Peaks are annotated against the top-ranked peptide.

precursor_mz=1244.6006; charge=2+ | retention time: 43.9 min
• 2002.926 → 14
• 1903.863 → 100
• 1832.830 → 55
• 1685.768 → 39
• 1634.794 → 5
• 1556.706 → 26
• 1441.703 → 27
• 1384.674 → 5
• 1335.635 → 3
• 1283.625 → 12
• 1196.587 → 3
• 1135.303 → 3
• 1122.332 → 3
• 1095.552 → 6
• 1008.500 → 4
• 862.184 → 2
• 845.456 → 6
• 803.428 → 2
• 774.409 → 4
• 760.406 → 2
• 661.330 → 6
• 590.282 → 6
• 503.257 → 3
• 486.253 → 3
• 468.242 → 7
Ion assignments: 503.257 -> y4+, 590.282 -> y5+ +S, 661.330 -> y6+ +A, 774.409 -> y7+ +L, 845.456 -> y8+ +A, 1008.500 -> y9+ +Y, 1095.552 -> y10+ +S, 1196.587 -> y11+ +T, 1283.625 -> y12+ +S, 1384.674 -> y13+ +T, 1441.703 -> y14+ +G, 1556.706 -> y15+ +D, 1685.768 -> y16+ +E, 1832.830 -> y17+ +F, 1903.863 -> y18+ +A, 2002.926 -> y19+ +V, 486.253 -> b5+, 803.428 -> b8+ +VAF, 468.242 -> b5-H2O+
Best match: DLGSLVAFEDGTSTSYALASAQER
Match confidence: 99%
Modifications: none
Monoisotopic mass: 2487.1765 Da
Precursor error: +4.1 ppm
Cleavages seen: 16 of 23
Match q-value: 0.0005
Observed mass: 2487.187 Da
Stretches of unproven order: D1-L5, A21-R24

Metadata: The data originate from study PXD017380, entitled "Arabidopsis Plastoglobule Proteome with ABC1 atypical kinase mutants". Organism: Arabidopsis thaliana. Digestion of the proteins employed trypsin. Measured on Q Exactive.